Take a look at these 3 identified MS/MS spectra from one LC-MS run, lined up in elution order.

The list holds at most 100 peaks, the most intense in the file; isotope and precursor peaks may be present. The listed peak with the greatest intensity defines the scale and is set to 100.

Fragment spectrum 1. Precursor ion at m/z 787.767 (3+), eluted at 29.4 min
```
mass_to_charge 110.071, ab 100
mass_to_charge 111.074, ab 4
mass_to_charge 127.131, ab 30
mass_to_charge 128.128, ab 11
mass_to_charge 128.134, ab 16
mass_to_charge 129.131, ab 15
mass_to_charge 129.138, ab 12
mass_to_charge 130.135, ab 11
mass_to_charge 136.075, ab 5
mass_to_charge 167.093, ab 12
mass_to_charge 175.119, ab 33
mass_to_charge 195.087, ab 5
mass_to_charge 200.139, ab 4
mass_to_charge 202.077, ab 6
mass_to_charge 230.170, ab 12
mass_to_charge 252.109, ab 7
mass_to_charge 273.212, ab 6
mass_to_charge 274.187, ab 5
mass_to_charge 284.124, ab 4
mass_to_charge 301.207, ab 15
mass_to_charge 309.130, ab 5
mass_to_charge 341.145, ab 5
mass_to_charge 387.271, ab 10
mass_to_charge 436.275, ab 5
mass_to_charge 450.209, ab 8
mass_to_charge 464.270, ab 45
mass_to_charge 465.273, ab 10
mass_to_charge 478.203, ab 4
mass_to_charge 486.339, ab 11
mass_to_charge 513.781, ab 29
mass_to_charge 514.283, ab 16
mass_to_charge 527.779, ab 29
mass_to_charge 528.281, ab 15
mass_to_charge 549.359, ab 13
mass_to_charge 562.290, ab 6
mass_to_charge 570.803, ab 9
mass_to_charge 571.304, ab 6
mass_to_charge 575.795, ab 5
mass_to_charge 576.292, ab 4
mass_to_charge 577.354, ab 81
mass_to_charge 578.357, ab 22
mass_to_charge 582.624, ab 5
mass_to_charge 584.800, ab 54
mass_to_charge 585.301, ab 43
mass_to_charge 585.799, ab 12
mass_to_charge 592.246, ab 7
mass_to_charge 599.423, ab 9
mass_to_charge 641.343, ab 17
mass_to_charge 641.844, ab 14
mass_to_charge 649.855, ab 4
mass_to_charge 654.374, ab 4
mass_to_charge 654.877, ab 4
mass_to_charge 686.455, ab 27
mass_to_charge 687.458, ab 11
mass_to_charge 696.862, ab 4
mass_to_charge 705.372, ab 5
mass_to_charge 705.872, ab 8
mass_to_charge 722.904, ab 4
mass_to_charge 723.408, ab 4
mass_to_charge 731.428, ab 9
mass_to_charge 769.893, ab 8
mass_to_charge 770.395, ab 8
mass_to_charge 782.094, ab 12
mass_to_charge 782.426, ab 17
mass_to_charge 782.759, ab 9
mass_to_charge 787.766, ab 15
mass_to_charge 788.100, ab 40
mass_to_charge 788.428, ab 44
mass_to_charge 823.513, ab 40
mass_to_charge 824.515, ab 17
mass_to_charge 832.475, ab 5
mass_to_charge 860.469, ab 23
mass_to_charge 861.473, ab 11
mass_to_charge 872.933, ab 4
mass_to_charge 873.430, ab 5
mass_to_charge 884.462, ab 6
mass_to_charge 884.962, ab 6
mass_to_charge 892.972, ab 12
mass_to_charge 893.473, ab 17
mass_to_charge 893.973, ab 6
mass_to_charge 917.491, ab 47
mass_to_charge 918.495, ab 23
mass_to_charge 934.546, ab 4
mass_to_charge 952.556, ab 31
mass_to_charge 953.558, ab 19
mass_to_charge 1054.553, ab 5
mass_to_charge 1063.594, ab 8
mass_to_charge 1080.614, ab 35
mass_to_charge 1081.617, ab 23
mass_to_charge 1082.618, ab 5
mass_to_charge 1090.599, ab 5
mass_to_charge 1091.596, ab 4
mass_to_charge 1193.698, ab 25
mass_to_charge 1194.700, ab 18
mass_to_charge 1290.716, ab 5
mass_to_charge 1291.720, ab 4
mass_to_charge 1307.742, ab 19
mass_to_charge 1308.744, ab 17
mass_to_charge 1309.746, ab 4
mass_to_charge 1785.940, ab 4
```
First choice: (+229.16)-AYIPGEGHNLQEHSIVLVR
Estimated probability: 0.99
Alternative assignments: nothing close
Modifications: a TMT 6/10/11-plex tag on the N-terminus
Theoretical neutral mass: 2360.2804 Da
Explained intensity: 93%
Assigned peaks: 110.07: imm(H) | 111.07: imm(H) 13C | 127.13: tag reporter | 128.13: tag reporter | 128.13: tag reporter | 129.13: tag reporter | 129.14: tag reporter | 130.14: tag reporter | 136.08: imm(Y) | 167.09: internal-GH-CO | 175.12: y1 | 195.09: internal-GH | 230.17: intact tag | 252.11: internal-HN | 273.21: a1 | 274.19: y2 | 284.12: internal-PGE | 301.21: b1 | 309.13: internal-GHN | 341.15: internal-PGEG | 387.27: y3 | 436.28: a2 | 464.27: b2 | 465.27: b2 13C | 478.20: internal-PGEGH | 486.34: y4 | 527.78: b8++ | 528.28: b8++ 13C | 549.36: a3 | 575.80: b9-H2O++ | 576.29: b9-H2O++ 13C | 577.35: b3 | 578.36: b3 13C | 584.80: b9++ | 585.30: b9++ 13C | 585.80: b9++ 13C2 | 592.25: internal-PGEGHN | 599.42: y5 | 641.34: b10++ | 641.84: b10++ 13C | 654.37: y11++ | 654.88: y11++ 13C | 686.46: y6 | 687.46: y6 13C | 696.86: b11-NH3++ | 705.37: b11++ | 705.87: b11++ 13C | 722.90: y12++ | 723.41: y12++ 13C | 731.43: b5 | 769.89: b12++ | 770.40: b12++ 13C | 782.09: precursor-NH3+++ | 782.43: precursor-NH3+++ 13C | 782.76: precursor-NH3+++ 13C2 | 787.77: precursor+++ | 788.10: precursor+++ 13C | 788.43: precursor+++ 13C2 | 823.51: y7 | 824.52: y7 13C | 832.48: a6 | 860.47: b6 | 861.47: b6 13C | 872.93: b14-H2O++ | 873.43: b14-NH3++ | 884.46: y16-NH3++ | 884.96: y16-NH3++ 13C | 892.97: y16++ | 893.47: y16++ 13C | 893.97: y16++ 13C2 | 917.49: b7 | 918.50: b7 13C | 934.55: y8-H2O | 952.56: y8 | 953.56: y8 13C | 1054.55: b8 | 1063.59: y9-NH3 | 1080.61: y9 | 1081.62: y9 13C | 1082.62: y9 13C2 | 1193.70: y10 | 1194.70: y10 13C | 1290.72: y11-NH3 | 1291.72: y11-NH3 13C | 1307.74: y11 | 1308.74: y11 13C | 1309.75: y11 13C2

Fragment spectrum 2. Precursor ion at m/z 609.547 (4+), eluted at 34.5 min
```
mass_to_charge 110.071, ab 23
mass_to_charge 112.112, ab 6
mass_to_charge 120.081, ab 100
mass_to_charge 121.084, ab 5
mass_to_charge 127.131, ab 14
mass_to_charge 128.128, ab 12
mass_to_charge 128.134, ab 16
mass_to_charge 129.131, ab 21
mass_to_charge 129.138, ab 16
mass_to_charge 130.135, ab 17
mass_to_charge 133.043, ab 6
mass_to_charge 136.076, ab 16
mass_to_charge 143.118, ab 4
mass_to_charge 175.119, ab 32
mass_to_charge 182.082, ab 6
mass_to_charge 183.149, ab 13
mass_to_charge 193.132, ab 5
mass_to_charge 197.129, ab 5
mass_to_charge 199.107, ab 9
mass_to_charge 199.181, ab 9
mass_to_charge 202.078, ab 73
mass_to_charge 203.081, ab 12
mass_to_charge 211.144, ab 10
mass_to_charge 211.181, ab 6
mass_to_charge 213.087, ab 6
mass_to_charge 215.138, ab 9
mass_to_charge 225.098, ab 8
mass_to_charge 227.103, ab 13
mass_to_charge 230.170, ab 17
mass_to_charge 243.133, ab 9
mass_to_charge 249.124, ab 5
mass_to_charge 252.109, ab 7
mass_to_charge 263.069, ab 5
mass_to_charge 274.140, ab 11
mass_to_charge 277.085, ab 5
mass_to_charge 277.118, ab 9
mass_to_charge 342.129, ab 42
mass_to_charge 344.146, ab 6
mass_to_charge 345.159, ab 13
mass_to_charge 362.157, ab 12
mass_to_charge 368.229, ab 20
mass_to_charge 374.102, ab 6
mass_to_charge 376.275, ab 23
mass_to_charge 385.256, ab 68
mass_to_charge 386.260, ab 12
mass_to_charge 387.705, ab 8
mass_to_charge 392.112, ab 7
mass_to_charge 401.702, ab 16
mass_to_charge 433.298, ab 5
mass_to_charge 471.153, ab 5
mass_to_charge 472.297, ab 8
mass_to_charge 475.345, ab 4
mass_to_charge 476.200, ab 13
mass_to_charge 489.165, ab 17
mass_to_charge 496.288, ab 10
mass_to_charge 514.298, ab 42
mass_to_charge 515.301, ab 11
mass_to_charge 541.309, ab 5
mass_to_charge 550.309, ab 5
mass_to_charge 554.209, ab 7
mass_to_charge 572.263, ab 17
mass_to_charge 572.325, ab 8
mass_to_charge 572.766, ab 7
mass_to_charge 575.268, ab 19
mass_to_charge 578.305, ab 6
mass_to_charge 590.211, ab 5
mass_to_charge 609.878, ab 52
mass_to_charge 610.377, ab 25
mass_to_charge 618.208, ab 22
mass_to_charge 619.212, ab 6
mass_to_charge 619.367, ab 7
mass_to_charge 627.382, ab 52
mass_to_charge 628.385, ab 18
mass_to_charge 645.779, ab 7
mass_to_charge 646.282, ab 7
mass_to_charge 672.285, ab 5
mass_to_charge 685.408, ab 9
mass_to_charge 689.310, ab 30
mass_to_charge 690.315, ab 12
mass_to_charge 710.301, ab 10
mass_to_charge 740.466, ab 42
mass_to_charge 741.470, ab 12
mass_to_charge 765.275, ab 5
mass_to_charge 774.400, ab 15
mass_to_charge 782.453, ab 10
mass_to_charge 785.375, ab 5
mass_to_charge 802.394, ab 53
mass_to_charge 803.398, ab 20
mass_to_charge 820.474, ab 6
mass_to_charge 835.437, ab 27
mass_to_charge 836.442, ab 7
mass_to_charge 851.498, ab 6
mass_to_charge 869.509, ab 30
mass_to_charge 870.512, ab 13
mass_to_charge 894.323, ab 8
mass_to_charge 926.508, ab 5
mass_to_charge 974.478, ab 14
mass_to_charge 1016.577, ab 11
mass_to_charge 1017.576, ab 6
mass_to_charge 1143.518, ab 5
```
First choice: SHHNVGGLPEDM(+15.99)EFELLEPLR
Estimated probability: 0.99
Alternative assignments: nothing close
Modifications: oxidation on M12
Theoretical neutral mass: 2434.1587 Da
Explained intensity: 72%
Assigned peaks: 110.07: imm(H) | 120.08: imm(F) | 121.08: imm(F) 13C | 127.13: tag reporter | 128.13: tag reporter | 128.13: tag reporter | 129.13: tag reporter | 129.14: tag reporter | 130.14: tag reporter | 175.12: y1 | 183.15: internal-LP-CO | 193.13: y3++ | 199.11: internal-PE-CO | 211.14: internal-LP | 215.14: internal-EL-CO | 225.10: b2 | 227.10: internal-PE | 243.13: internal-EL | 249.12: internal-EF-CO | 252.11: internal-HN | 263.07: internal-DM(+15.99) | 277.09: internal-M(+15.99)E | 277.12: internal-EF | 342.13: internal-PED | 344.15: b3-H2O | 345.16: b7++ | 362.16: b3 | 368.23: y3-NH3 | 374.10: internal-EDM(+15.99)-H2O | 385.26: y3 | 386.26: y3 13C | 392.11: internal-EDM(+15.99) | 401.70: b8++ | 476.20: b4 | 489.17: internal-PEDM(+15.99) | 496.29: y4-H2O | 514.30: y4 | 515.30: y4 13C | 572.26: b11++ | 572.77: b11++ 13C | 575.27: b5 | 618.21: internal-PEDM(+15.99)E | 619.21: internal-PEDM(+15.99)E 13C | 627.38: y5 | 628.39: y5 13C | 645.78: b12++ | 646.28: b12++ 13C | 672.29: b7-NH3 | 689.31: b7 | 690.32: b7 13C | 710.30: b13++ | 740.47: y6 | 741.47: y6 13C | 765.28: internal-PEDM(+15.99)EF | 774.40: a8 | 785.38: b8-NH3 | 802.39: b8 | 803.40: b8 13C | 851.50: y7-H2O | 869.51: y7 | 870.51: y7 13C | 1016.58: y8 | 1017.58: y8 13C | 1143.52: b11

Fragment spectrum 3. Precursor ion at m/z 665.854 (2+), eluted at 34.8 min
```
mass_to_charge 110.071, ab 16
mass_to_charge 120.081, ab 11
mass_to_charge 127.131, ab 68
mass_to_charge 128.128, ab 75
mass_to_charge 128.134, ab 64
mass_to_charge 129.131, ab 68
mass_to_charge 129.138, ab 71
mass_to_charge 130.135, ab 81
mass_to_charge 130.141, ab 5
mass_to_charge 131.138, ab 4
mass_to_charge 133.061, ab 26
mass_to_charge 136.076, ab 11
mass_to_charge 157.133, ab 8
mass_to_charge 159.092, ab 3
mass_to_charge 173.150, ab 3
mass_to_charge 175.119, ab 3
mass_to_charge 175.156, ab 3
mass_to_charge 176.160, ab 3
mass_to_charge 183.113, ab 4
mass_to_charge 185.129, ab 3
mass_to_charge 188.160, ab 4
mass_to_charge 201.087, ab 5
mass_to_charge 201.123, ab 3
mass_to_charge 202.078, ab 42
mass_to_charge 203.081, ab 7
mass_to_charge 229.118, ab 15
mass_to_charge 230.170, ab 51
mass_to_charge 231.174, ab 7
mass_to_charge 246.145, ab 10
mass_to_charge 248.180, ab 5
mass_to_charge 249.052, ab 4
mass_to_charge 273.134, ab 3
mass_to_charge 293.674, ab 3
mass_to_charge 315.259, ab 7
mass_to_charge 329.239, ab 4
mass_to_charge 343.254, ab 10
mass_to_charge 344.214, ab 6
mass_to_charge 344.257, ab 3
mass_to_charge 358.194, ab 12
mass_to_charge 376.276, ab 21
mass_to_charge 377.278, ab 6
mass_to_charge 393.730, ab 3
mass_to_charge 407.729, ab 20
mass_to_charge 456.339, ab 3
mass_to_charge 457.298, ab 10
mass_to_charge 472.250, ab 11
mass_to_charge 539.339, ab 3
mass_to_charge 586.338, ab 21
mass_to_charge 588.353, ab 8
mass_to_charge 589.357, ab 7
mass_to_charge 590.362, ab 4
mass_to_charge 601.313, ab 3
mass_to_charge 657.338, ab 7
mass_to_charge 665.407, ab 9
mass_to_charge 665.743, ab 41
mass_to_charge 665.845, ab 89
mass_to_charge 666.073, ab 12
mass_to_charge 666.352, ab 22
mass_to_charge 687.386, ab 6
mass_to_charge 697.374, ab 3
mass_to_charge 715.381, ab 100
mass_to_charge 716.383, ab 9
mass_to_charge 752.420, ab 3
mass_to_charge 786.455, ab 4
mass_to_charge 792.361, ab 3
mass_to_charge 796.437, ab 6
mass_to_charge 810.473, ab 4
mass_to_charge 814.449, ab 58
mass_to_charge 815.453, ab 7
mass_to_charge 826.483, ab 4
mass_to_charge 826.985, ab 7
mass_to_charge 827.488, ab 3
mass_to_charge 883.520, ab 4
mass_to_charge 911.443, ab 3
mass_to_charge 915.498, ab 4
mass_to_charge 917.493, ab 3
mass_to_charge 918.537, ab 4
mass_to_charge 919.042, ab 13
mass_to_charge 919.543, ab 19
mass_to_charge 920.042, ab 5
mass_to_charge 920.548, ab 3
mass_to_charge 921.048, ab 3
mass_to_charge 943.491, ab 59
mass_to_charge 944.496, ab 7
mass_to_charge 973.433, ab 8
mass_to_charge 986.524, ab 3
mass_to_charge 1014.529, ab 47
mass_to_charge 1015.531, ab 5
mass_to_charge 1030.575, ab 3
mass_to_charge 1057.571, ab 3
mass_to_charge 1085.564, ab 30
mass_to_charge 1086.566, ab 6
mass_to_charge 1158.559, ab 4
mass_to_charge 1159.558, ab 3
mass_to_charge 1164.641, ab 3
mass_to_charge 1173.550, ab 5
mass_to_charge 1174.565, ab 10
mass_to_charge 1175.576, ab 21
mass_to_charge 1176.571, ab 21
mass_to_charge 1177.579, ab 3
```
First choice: (+229.16)-NLEEVEAAIN
Estimated probability: 0.99
Alternative assignments: nothing close
Modifications: a TMT 6/10/11-plex tag on the N-terminus
Theoretical neutral mass: 1329.6979 Da
Explained intensity: 62%
Assigned peaks: 127.13: tag reporter | 128.13: tag reporter | 128.13: tag reporter | 129.13: tag reporter | 129.14: tag reporter | 130.14: tag reporter | 130.14: tag reporter | 131.14: tag reporter | 133.06: y1 | 157.13: internal-AI-CO | 185.13: internal-AI | 201.09: internal-EA | 229.12: y2-NH3 | 230.17: intact tag | 231.17: intact tag 13C | 246.15: y2 | 344.21: b1 | 457.30: b2 | 586.34: b3 | 657.34: precursor-NH3++ | 687.39: a4 | 697.37: b4-H2O | 715.38: b4 | 716.38: b4 13C | 786.46: a5 | 796.44: b5-H2O | 814.45: b5 | 815.45: b5 13C | 915.50: a6 | 943.49: b6 | 944.50: b6 13C | 1014.53: b7 | 1015.53: b7 13C | 1057.57: a8 | 1085.56: b8 | 1086.57: b8 13C

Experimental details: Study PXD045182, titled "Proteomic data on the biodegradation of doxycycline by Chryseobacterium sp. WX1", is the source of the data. The biological source of the sample is Chryseobacterium sp. P567. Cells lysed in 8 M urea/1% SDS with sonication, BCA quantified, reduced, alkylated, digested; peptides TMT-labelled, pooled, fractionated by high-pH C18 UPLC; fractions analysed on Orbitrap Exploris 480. Recorded for this sample: strain: WX1; material: cells; time: 24 h; medium: doxycycline degradation medium. Digestion was done with trypsin. For these measurements the instrument was Orbitrap Exploris 480 and fragmentation was done by HCD.